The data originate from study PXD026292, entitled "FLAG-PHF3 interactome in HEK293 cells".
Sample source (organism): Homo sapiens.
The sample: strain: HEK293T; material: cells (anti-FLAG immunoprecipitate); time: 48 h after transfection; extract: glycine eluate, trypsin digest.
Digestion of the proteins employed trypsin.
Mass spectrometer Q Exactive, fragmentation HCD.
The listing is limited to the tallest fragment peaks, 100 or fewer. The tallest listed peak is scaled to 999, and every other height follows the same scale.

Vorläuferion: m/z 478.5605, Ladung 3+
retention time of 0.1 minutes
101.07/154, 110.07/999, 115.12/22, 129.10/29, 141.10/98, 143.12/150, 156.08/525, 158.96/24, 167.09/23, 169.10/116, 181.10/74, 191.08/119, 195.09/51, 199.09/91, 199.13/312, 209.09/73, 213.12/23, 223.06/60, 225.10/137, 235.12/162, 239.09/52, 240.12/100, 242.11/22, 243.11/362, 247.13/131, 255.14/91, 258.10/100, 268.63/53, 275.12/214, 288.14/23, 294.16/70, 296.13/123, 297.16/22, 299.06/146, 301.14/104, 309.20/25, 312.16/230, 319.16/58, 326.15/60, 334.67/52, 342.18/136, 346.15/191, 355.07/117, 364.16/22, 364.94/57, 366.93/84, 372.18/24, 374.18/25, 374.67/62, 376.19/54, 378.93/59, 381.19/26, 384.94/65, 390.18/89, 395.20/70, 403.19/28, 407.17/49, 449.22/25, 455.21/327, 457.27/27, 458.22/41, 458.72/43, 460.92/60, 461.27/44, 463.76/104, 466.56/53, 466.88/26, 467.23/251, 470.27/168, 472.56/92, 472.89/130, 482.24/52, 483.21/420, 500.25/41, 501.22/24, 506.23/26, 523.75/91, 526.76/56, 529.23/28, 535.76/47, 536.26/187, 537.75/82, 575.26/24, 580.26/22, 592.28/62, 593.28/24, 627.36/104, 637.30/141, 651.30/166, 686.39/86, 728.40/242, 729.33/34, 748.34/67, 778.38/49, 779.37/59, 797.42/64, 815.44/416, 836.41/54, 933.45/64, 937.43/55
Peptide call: EPHHPAQTGHVSH (prob. 99%)
Chemical formula: C61H88N22O19
Calculated mass: 1432.6596 Da
Intensity explained: 59%
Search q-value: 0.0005
Protein: PHD finger protein 3 (PHF3, Q92576)
Cleavage: one end was not made by the enzyme
Residues the ladder does not order: E1-P2, A6-Q7
Interpreted peaks: 110.07 = immonium H; 156.08 = y(1); 483.21 = b(4)-H2O; 243.11 = y(2); 467.23 = y(9)^2+; 275.12 = int HH; 346.15 = b(3)-H2O; 536.26 = y(5); 651.30 = b(6)-H2O; 235.12 = int PH; 101.07 = immonium Q; 637.30 = y(6); 225.10 = y(2)-H2O; 342.18 = y(3); 247.13 = int HH-CO; 472.89 = parent-NH3^3+; 296.13 = int TGH; 169.10 = int PA; 240.12 = y(4)^2+; 141.10 = int PA-CO; 472.56 = parent-H2O^3+; 390.18 = b(7)-H2O^2+; 537.75 = b(10)-H2O^2+; 209.09 = b(2)-H2O; 395.20 = int TGHV; 294.16 = int GHV; 748.34 = y(7)-NH3; 933.45 = y(9); 592.28 = int PAQTGH; 374.67 = y(7)-NH3^2+; 326.15 = b(6)-H2O^2+; 779.37 = b(7)-H2O; 319.16 = y(6)^2+; 526.76 = y(10)-H2O^2+; 937.43 = b(9)-H2O; 836.41 = y(8); 268.63 = y(5)^2+; 195.09 = int GH; 535.76 = y(10)^2+; 458.72 = y(9)-NH3^2+; 458.22 = y(9)-H2O^2+; 403.19 = y(11)^3+; 381.19 = int GHVS; 374.18 = y(7)-H2O^2+; 501.22 = b(4); 372.18 = int PHH; 167.09 = int GH-CO; 242.11 = b(4)-H2O^2+; 297.16 = int PAQ; 580.26 = b(5)-H2O; 364.16 = b(3)